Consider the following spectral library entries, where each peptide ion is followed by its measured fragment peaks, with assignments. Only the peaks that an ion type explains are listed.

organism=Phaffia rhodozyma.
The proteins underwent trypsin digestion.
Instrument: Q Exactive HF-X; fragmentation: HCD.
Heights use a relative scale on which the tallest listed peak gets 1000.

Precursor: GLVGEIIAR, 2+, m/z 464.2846
> 129.102 15 [internal-VG-CO]
> 143.118 501 [a2]
> 157.097 59 [internal-VG]
> 171.113 341 [b2]
> 175.119 101 [y1]
> 187.071 20 [internal-GE]
> 229.129 22 [y2-NH3]
> 246.156 67 [y2]
> 270.181 42 [b3]
> 286.139 51 [internal-VGE]
> 300.155 54 [internal-GEI]
> 327.202 13 [b4]
> 342.213 25 [y3-NH3]
> 359.240 123 [y3]
> 379.232 12 [y7(2+)]
> 399.224 20 [internal-LVGE]
> 413.238 16 [internal-GEII]
> 472.324 219 [y4]
> 583.354 14 [y5-H2O]
> 601.366 173 [y5]
> 640.377 22 [y6-H2O]
> 641.365 15 [y6-NH3]
> 658.388 1000 [y6]
> 757.456 426 [y7]
Chance of being right: 99%

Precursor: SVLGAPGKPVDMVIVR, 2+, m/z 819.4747
> 159.113 195 [a2]
> 171.113 109 [internal-LG]
> 175.119 153 [y1]
> 186.124 150 [internal-GK]
> 187.108 335 [b2]
> 242.150 137 [internal-LGA]
> 283.176 735 [internal-PGK]
> 300.192 70 [b3]
> 339.203 174 [b4-H2O]
> 357.213 221 [b4]
> 382.246 66 [internal-GKPV]
> 400.254 151 [a5]
> 410.240 146 [b5-H2O]
> 428.249 134 [b5]
> 528.815 87 [y9(2+)]
> 594.323 59 [internal-PGKPVD]
> 605.852 568 [y11(2+)]
> 617.380 265 [y5]
> 641.372 67 [y12(2+)]
> 669.882 93 [y13(2+)]
> 670.382 131 [y13(2+) 13C]
> 726.422 191 [y14(2+)]
> 928.527 983 [y8]
> 1113.645 87 [y10]
> 1210.696 1000 [y11]
> 1338.755 137 [y13]
Chance of being right: 99%